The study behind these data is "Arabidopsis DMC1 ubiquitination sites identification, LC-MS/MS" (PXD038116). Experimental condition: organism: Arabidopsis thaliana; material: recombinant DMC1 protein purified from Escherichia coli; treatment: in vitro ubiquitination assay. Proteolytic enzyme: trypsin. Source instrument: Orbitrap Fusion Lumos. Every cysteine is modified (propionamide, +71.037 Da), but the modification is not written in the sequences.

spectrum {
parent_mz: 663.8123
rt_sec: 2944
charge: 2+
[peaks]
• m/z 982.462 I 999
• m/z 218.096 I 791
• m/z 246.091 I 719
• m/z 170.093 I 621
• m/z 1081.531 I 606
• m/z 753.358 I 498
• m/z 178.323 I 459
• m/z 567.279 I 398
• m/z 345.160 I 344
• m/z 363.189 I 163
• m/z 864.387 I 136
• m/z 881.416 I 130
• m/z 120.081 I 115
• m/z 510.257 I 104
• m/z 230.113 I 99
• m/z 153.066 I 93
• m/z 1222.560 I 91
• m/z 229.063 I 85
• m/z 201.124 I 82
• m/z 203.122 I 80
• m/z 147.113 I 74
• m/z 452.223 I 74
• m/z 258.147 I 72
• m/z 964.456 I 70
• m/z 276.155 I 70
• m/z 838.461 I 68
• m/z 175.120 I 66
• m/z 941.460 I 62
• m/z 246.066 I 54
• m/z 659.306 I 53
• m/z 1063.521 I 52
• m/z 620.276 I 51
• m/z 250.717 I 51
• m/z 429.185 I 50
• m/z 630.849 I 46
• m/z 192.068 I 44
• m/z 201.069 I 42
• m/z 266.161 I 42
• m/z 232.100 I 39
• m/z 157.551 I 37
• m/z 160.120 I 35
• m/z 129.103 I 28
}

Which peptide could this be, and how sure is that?
NMVTQWGFSEK - 99%

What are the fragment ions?
147.11 [y1], 276.16 [y2], 363.19 [y3], 510.26 [y4], 567.28 [y5], 753.36 [y6], 881.42 [y7], 982.46 [y8], 1081.53 [y9], 246.09 [b2], 345.16 [b3], 129.10 [y1-H2O], 258.15 [y2-H2O], 864.39 [y7-NH3], 964.46 [y8-H2O], 1063.52 [y9-H2O], 229.06 [b2-NH3], 429.19 [b4-NH3], 218.10 [a2], 201.12 [internal VT], 230.11 [internal TQ], 120.08 [immonium F]